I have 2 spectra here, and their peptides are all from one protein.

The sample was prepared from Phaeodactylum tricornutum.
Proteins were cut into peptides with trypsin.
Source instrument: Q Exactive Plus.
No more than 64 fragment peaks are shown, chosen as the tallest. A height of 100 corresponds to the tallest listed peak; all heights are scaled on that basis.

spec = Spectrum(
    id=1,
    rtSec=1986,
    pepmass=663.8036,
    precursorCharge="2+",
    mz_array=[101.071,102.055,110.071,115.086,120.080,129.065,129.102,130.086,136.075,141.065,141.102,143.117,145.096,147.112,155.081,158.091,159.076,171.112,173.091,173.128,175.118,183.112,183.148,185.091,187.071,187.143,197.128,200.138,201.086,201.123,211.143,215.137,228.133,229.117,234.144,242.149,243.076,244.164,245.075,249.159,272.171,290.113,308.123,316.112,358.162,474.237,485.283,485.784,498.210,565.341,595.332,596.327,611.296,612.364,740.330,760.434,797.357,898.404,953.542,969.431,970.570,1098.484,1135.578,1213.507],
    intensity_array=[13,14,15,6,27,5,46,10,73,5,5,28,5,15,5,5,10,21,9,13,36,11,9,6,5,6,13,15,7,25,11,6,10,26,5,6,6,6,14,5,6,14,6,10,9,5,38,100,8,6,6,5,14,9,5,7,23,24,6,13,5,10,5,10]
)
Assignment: IDEATGELC[Carbamidomethyl]YR
ID confidence: very strong
Other contenders: none close
Annotated peaks:
102.06: immonium E
136.08: immonium Y
158.09: y1-NH3+
175.12: y1+
201.12: a2+
229.12: b2+
316.11: DEA internal
358.16: b3+
498.21: y3+
611.30: y4+
740.33: y5+
797.36: y6+
898.40: y7+
1098.48: y9+
1213.51: y10+

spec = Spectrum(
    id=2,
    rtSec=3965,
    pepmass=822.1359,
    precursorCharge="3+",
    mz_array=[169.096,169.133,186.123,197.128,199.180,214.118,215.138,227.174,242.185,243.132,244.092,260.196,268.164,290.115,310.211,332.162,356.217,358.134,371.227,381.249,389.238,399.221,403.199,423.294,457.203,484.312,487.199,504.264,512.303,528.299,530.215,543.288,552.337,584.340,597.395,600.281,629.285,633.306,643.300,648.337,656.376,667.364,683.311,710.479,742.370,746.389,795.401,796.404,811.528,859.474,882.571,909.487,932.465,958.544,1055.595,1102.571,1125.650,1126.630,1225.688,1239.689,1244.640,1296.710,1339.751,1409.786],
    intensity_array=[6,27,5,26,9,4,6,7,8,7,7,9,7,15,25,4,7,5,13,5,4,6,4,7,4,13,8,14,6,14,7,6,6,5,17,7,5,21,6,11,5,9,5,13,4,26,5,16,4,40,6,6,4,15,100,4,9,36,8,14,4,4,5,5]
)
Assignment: IKELIITAGGENVAPVLIEDELK
ID confidence: very strong
Other contenders: none close
Annotated peaks:
169.10: AP internal
169.13: PV-CO internal
186.12: NV-CO internal
197.13: PV internal
199.18: LI-CO internal
214.12: NV internal
215.14: IT internal
227.17: LI internal
242.19: b2+
243.13: EL internal
244.09: EN internal
260.20: y2+
268.16: VAP internal
310.21: PVL internal
356.22: ELI internal
358.13: GGEN internal
371.23: b3+
381.25: APVL internal
389.24: y3+
423.29: PVLI internal
484.31: b4+
487.20: IEDE internal
504.26: y4+
528.30: y9++
552.34: PVLIE internal
597.40: b5+
633.31: y5+
667.36: PVLIED internal
710.48: b6+
746.39: y6+
811.53: b7+
859.47: y7+
882.57: b8+
958.54: y8+
1055.60: y9+
1125.65: b11+
1126.63: y10+
1225.69: y11+
1239.69: b12+
1339.75: y12+
1409.79: b14+
Probably co-isolated: AAM[Oxidation]LATTGFIVQAAGIHFPGM[Oxidation]LSK, 3+, precursor 822.10. Ions: b3+ 290.12, b4+ 403.20, y6+ 648.34, y7+ 795.40, y8+ 932.47, y10+ 1102.57, y12+ 1244.64

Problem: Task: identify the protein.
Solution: Long-chain acyl-CoA synthetase 4 (U5TS58).

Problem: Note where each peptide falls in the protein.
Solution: IDEATGELCYR (448-458), IKELIITAGGENVAPVLIEDELK (512-534).

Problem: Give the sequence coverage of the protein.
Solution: 34 of 663 residues, which is 5%.